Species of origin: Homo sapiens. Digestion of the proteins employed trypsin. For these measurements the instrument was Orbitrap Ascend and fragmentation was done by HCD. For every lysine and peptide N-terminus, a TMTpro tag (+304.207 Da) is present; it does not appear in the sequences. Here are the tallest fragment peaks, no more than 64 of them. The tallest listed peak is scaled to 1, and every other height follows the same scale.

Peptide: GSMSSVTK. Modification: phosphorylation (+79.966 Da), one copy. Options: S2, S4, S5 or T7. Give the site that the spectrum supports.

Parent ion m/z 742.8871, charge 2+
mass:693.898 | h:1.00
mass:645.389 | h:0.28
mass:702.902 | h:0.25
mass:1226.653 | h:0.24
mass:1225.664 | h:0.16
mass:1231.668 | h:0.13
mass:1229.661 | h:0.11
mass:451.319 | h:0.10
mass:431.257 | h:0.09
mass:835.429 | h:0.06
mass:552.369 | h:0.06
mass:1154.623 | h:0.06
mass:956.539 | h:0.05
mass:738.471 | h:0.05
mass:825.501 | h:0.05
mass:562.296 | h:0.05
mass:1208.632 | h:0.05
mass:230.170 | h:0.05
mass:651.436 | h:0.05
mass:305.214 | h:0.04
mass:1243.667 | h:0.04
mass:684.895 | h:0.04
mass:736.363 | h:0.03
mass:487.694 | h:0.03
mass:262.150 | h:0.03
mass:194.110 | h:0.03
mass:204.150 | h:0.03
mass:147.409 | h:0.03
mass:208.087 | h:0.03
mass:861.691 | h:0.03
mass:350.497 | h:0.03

A fit to y(5) at 825.501 and y(6) at 956.539 is obtained with S2 and not with S4. A fit to y(4) at 738.471, y(5) at 825.501 and y(6) at 956.539 is obtained with S2 and not with S5. For y(2) at 552.369, y(4) at 738.471 and y(6) at 956.539, S2 gives a match and placement on T7 gives none. Site = S2; peptide = GS[+79.9663]MSSVTK.

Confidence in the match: very strong
Matched peaks:
305.214 → cleaved tag
431.257 → b(2)-H3PO4
451.319 → y(1)
552.369 → y(2)
562.296 → b(3)-H3PO4
651.436 → y(3)
693.898 → prec-H3PO4²⁺
736.363 → b(5)-H3PO4
738.471 → y(4)
825.501 → y(5)
835.429 → b(6)-H3PO4
956.539 → y(6)